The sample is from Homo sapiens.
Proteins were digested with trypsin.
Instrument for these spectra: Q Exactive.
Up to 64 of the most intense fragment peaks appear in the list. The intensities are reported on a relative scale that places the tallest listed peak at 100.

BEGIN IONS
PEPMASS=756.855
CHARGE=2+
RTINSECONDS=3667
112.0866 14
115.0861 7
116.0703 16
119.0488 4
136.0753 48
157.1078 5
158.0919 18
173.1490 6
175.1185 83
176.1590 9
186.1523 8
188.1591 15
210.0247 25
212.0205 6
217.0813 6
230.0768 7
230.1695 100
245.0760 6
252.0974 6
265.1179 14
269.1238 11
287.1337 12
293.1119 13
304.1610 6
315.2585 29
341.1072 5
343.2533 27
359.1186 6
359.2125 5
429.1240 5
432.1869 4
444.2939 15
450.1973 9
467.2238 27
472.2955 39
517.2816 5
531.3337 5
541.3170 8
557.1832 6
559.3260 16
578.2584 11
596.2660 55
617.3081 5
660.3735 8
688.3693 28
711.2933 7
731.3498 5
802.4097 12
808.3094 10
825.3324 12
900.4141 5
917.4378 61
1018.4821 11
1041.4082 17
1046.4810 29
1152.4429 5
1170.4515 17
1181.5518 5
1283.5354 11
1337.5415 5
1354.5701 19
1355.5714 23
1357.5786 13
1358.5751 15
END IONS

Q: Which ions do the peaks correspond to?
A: 175.12 (y1 +R) | 304.16 (y2 +E) | 467.22 (y3 +Y) | 596.27 (y4 +E) | 711.29 (y5 +D) | 825.33 (y6 +N) | 1041.41 (y8 +SE) | 1170.45 (y9 +E) | 343.25 (b1 +(tmt)-L) | 472.30 (b2 +E) | 559.33 (b3 +S) | 688.37 (b4 +E) | 802.41 (b5 +N) | 917.44 (b6 +D) | 1046.48 (b7 +E) | 157.11 (y1-H2O) | 158.09 (y1-NH3) | 287.13 (y2-NH3) | 450.20 (y3-NH3) | 578.26 (y4-H2O) | 808.31 (y6-NH3) | 1152.44 (y9-H2O) | 541.32 (b3-H2O) | 900.41 (b6-NH3) | 315.26 (a1) | 531.33 (a3) | 660.37 (a4) | 1018.48 (a7) | 217.08 (int ES) | 230.08 (int ND) | 245.08 (int DE) | 265.12 (int EY-CO) | 293.11 (int EY) | 341.11 (int END-H2O) | 359.12 (int END) | 112.09 (Imm-R-NH3) | 136.08 (Imm-Y) | 230.17 (intact tag)

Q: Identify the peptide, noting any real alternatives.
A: (tmt)-LESENDEYER (0.99)

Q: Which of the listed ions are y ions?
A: y1, y2, y3, y4, y5, y6, y8 and y9.

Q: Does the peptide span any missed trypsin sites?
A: No site was missed.

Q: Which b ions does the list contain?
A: b1, b2, b3, b4, b5, b6 and b7.